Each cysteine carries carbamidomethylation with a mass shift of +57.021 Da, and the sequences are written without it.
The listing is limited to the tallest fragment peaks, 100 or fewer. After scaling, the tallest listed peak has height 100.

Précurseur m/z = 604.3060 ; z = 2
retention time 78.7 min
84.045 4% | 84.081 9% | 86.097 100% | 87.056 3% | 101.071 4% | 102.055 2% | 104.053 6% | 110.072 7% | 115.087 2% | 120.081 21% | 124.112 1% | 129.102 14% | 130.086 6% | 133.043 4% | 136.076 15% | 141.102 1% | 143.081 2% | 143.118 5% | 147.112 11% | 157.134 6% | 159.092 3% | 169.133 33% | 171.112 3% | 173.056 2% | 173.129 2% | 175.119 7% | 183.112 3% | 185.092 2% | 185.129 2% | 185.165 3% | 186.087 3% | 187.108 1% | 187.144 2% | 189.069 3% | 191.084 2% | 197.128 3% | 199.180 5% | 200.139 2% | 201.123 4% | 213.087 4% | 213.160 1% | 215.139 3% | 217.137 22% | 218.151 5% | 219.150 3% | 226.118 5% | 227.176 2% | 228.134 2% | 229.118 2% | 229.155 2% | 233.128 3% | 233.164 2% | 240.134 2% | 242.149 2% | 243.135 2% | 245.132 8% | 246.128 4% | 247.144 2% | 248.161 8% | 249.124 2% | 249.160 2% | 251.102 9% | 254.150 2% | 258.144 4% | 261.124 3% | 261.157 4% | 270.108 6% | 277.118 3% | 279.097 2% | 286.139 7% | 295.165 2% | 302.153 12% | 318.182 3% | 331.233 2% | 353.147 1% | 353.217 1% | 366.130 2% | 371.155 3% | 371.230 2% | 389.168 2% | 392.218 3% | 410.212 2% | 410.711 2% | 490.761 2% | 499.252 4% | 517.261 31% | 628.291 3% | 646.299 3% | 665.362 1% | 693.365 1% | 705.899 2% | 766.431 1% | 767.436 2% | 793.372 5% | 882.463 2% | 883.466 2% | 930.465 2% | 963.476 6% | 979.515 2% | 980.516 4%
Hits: {"LMGLFEPGDTK": "high, 99%"}
Molecular formula: C54H86N12O17S | Monoisotopic mass: 1206.5955 Da | Bonds covered: 7 of 10 | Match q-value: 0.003 | Cleavage: one end was not made by the enzyme | Order taken from the database: L1-M2, P7-D9
Marked peaks: imm(E-H2O) at 84.05 | imm(K-NH3) at 84.08 | imm(L/I) at 86.10 | imm(E) at 102.06 | imm(M) at 104.05 | imm(F) at 120.08 | y(1)-H2O at 129.10 | y(1)-NH3 at 130.09 | int. GL-CO at 143.12 | y(1) at 147.11 | int. GL at 171.11 | int. GD at 173.06 | int. MG at 189.07 | a(2) at 217.14 | int. LF-CO at 233.16 | b(2) at 245.13 | y(2) at 248.16 | int. FE-CO at 249.12 | int. LF at 261.16 | int. PGD at 270.11 | int. FE at 277.12 | b(3) at 302.15 | int. GLF at 318.18 | int. PGDT at 371.16 | y(5)-H2O at 499.25 | y(5) at 517.26 | y(6)-H2O at 628.29 | y(6) at 646.30 | y(7) at 793.37 | y(9) at 963.48

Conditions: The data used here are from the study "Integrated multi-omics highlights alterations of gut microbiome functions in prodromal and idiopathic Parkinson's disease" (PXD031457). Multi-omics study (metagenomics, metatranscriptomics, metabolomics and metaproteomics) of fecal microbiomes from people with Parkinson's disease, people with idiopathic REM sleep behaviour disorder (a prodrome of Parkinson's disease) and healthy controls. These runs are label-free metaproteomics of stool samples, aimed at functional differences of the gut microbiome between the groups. Recorded for this sample: organism: human gut metagenome; material: feces. The sample was digested using trypsin. Instrument | Q Exactive HF.